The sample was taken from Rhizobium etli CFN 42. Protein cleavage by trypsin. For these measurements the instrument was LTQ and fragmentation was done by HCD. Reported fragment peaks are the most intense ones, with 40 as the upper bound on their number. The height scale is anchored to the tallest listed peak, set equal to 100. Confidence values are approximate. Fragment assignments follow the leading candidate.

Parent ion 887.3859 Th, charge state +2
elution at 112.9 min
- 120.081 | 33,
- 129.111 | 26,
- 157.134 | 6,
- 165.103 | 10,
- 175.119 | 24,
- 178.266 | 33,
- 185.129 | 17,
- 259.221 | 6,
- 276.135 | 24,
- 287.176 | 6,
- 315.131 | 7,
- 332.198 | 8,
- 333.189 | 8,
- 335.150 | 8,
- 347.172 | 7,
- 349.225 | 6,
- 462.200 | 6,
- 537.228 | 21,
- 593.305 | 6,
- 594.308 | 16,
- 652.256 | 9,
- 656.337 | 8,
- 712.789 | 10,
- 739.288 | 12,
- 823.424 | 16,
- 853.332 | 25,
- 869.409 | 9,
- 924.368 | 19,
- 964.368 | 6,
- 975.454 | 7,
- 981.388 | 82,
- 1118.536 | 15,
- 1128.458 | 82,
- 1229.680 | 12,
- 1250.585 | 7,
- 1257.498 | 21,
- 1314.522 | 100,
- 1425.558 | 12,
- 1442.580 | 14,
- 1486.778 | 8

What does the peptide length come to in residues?
Residues: 16.

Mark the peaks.
175.119: y1 +R
335.150: y2 +C(cam)
537.228: y4 +MA
652.256: y5 +D
739.288: y6 +S
853.332: y7 +N
924.368: y8 +A
981.388: y9 +G
1128.458: y10 +F
1257.498: y11 +E
1314.522: y12 +G
1442.580: y13 +Q
185.129: b2 +IA
332.198: b3 +F
964.368: y9-NH3
1425.558: y13-NH3
712.789: y13-H2O^2
157.134: a2
276.135: internal FQ
315.131: internal QGE
347.172: internal AFQ
462.200: internal FQGE
120.081: Imm-F

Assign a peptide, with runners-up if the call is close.
1) IAFQGEFGANSDMAC(cam)R (99%)

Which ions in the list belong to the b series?
b2 and b3.

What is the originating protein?
prephenate dehydratase (pheA, Q2KDY0), residues 8 to 23.